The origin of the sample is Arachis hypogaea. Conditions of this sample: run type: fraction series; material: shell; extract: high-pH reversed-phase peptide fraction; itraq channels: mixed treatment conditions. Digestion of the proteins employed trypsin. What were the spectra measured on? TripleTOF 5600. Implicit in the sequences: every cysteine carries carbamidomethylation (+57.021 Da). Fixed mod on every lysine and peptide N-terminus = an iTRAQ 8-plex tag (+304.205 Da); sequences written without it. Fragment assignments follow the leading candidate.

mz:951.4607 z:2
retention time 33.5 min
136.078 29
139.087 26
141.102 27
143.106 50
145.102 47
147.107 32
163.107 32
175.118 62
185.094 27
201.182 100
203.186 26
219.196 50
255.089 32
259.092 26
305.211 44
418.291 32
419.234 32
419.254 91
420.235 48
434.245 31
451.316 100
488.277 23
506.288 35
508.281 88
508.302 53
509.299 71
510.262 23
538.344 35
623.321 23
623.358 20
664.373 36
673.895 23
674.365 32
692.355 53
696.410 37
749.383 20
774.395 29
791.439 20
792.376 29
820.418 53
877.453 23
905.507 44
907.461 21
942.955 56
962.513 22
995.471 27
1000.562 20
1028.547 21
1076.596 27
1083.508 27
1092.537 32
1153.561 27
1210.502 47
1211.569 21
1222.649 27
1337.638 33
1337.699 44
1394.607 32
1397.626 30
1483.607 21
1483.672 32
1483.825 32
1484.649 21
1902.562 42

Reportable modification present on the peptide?
None to report.

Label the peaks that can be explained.
  175.118 y1 +R
  508.281 y4 +GYI
  623.321 y5 +D
  995.471 y8 +WGE
  1483.672 y13
  419.254 b1 +N
  506.288 b2 +S
  692.355 b3 +W
  749.383 b4 +G
  820.418 b5 +A
  907.461 b6 +S
  1394.607 b10
  434.245 y3-17
  488.277 b2-18
  674.365 b3-18
  664.373 a3
  942.955 p-17^2+
  136.078 imm. Y
  305.211 cleaved tag

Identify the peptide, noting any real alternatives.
{"NSWGASWGEDGYIR": "99%"}

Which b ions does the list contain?
b1, b2, b3, b4, b5, b6 and b10.

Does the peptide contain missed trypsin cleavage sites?
No site was missed.